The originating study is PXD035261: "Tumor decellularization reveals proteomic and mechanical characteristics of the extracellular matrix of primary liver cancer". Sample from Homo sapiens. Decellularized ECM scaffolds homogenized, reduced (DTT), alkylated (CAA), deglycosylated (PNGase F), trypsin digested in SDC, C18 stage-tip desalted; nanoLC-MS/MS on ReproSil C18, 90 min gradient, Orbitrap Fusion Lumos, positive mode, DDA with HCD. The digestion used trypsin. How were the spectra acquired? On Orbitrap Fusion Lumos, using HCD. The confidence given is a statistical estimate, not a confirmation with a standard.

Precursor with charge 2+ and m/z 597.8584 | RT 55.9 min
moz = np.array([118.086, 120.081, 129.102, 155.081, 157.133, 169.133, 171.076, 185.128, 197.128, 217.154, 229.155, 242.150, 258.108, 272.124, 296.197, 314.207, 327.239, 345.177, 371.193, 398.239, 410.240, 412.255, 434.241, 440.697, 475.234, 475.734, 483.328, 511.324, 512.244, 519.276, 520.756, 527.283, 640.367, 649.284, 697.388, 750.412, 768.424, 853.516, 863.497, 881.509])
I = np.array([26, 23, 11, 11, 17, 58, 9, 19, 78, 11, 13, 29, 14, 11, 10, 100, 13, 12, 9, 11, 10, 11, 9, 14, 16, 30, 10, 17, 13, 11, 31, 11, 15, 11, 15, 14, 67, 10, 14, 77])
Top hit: ALGLGVEQLPVV
Estimated confidence: high, 99%
Not ruled out: none close
Cleavages seen: 9 of 11
Taxon: Homo sapiens
Fragment ions: 118.09 (y(1)) | 157.13 (a(2)) | 169.13 (internal PV-CO) | 185.13 (b(2)) | 197.13 (internal PV) | 217.15 (y(2)) | 242.15 (b(3)) | 258.11 (internal EQ) | 296.20 (y(3)-H2O) | 314.21 (y(3)) | 371.19 (internal EQL) | 412.26 (b(5)) | 483.33 (a(6)) | 511.32 (b(6)) | 640.37 (b(7)) | 750.41 (b(8)-H2O) | 768.42 (b(8)) | 853.52 (a(9)) | 863.50 (b(9)-H2O) | 881.51 (b(9))